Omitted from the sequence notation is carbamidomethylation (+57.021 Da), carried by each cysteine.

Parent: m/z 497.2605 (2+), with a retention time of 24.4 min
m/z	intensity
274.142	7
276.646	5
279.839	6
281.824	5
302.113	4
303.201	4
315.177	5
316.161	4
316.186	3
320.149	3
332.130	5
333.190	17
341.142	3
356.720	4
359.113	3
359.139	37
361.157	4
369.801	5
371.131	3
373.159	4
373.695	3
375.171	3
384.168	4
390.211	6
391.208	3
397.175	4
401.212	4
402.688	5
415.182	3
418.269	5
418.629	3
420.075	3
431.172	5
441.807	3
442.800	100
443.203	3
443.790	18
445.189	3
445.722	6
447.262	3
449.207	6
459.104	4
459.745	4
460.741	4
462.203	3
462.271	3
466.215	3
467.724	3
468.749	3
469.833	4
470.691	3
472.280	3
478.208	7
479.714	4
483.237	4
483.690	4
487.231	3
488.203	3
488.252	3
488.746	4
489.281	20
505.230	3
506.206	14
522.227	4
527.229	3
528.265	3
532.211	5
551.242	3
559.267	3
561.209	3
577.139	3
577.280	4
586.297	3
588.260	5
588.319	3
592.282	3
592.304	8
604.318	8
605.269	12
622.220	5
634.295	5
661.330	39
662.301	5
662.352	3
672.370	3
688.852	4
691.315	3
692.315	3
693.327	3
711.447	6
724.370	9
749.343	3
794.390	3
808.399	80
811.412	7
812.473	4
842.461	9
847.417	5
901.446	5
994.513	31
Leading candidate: GKFGDWVGK
Match probability: 99%
Modified residues: none; Monoisotopic mass: 992.5080 Da; Bond coverage: 7 of 8; Taxon: Caulobacter vibrioides; Observed mass: 992.506 Da; Order not fixed by the main ion series: V7-G8
Interpreted peaks: 303.201 y3 | 315.177 b3-H2O | 316.161 b3-NH3 | 333.190 b3 | 390.211 b4 | 459.745 y8-H2O(2+) | 468.749 y8(2+) | 487.231 b5-H2O | 488.252 p-H2O(2+) | 488.746 p-NH3(2+) | 489.281 y4 | 506.206 int(FGDW) | 586.297 y5-H2O | 604.318 y5 | 661.330 y6 | 691.315 b6 | 808.399 y7 | 847.417 b8

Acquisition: Species of origin: Caulobacter vibrioides NA1000. Sample details: strain: NA1000; medium: PYE. Digestion was done with trypsin. The instrument used was timsTOF Pro.